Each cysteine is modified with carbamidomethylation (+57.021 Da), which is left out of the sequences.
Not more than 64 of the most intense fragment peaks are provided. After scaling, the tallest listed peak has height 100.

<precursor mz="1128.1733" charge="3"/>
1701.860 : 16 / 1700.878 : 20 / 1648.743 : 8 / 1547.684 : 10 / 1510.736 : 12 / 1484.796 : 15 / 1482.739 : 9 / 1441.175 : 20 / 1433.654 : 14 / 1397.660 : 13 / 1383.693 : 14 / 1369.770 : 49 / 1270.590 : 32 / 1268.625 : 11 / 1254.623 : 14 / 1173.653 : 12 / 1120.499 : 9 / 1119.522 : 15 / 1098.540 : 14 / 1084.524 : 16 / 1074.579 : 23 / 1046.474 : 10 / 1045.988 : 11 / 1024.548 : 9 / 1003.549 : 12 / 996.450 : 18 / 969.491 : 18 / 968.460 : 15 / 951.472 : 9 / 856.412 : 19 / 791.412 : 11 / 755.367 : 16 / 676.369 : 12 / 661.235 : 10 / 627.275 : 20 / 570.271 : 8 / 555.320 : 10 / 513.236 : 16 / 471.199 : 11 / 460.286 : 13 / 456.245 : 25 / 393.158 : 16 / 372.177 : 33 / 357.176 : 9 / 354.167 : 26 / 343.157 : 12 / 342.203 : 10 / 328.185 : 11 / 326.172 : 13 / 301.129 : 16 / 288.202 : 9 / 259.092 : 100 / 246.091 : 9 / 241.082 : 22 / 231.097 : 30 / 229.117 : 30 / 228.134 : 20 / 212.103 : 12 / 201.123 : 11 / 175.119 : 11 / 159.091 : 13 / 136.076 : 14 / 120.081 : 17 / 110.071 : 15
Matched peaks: {"110.071": "imm H", "120.081": "imm F", "136.076": "imm Y", "159.091": "imm W", "201.123": "int LD-CO", "229.117": "int LD", "231.097": "a_2", "241.082": "b_2-H2O", "246.091": "int NM", "259.092": "b_2", "301.129": "int NW", "342.203": "int ILD", "354.167": "b_3-H2O", "372.177": "b_3", "393.158": "int NMF", "456.245": "int ILDN", "513.236": "y_4", "627.275": "y_5", "755.367": "y_6", "856.412": "y_7", "969.491": "y_8", "996.450": "y_18²⁺", "1045.988": "y_19²⁺", "1084.524": "y_9", "1119.522": "y_20²⁺", "1270.590": "y_11", "1433.654": "y_12", "1547.684": "y_13", "1648.743": "y_14"}
Top candidate: EEILDNWNMFVGSQATNYGEDLTKNHDEL
P(correct): 0.99
Modified residues: none | Chemical formula: C146H216N38O53S | Theoretical neutral mass: 3381.5096 Da | Share of listed intensity explained: 56% | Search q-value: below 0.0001 | Precursor neutral mass: 3381.498 Da

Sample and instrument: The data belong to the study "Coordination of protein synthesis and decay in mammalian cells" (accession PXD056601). The sample derives from Mus musculus. Proteolysis: trypsin. Spectra were recorded on Orbitrap Exploris 480 using HCD fragmentation.